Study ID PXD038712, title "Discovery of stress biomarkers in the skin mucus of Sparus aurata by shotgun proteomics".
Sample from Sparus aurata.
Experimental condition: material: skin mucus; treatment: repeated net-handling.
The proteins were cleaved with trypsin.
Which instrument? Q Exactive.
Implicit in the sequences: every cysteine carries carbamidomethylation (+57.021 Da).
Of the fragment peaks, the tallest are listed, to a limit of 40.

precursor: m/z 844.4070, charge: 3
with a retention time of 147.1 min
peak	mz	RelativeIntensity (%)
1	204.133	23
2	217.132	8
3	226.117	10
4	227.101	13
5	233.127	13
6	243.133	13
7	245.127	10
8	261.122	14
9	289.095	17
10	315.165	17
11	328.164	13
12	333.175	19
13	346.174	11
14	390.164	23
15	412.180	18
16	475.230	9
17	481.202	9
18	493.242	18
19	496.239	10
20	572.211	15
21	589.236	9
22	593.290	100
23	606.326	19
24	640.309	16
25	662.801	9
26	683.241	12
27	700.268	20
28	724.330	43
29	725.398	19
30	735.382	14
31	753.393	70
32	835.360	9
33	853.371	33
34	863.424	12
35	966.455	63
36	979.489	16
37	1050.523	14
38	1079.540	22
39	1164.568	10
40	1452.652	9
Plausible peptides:
1. FPFTFIPEANCQILEMPYEGK, high
Formula: C118H171N25O33S2
Bonds covered: 15 of 20
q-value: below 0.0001
Source protein: Leukocyte elastase inhibitor (LOC115569725, A0A671Z3M0)
Order taken from the database: F1-P2, F3-T4, P7-E8, C11-Q12, G20-K21
Fragment matches:
593.290  y5
753.393  b6
966.455  y8
724.330  y6
853.371  y7
204.133  y2
390.164  int PYE
1079.540  y9
700.268  int PEANCQ
725.398  a6
606.326  int PFTFI
333.175  y3
493.242  b4
412.180  int PEAN
315.165  y3-18
289.095  int CQ
979.489  b8
640.309  b5
572.211  int PEANC
261.122  int PY
735.382  b6-18
1050.523  b9
227.101  int PE
243.133  int LE
328.164  int PFT-18
233.127  int PY-28
346.174  int PFT
496.239  y4
1164.568  b10
245.127  b2
835.360  y7-18
475.230  b4-18
1452.652  b12
217.132  a2